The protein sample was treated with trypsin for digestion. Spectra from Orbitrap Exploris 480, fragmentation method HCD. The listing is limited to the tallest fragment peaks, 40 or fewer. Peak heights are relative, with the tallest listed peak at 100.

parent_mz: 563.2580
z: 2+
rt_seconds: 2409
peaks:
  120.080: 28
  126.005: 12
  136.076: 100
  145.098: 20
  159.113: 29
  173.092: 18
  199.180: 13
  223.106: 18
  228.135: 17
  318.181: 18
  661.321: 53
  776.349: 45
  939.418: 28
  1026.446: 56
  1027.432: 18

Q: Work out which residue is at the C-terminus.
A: Arginine (R).

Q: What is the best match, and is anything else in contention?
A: VSYDWNWR
Match probability: 99%

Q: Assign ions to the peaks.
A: {"y4": 661.321, "y5": 776.349, "y6": 939.418, "y7": 1026.446, "a2": 159.113, "imm(Y)": 136.076}

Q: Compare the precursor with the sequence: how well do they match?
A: Expected m/z 563.2592; deviation -2.2 ppm.

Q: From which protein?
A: IgGFc-binding protein (FCGBP, Q9Y6R7), residues 1791 to 1798.

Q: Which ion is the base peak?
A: Identity of m/z 136.076: imm(Y) - the immonium ion of tyrosine.

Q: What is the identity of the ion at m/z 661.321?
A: At m/z 661.321: y4, corresponding to the last 4 residues (WNWR), charge 1+.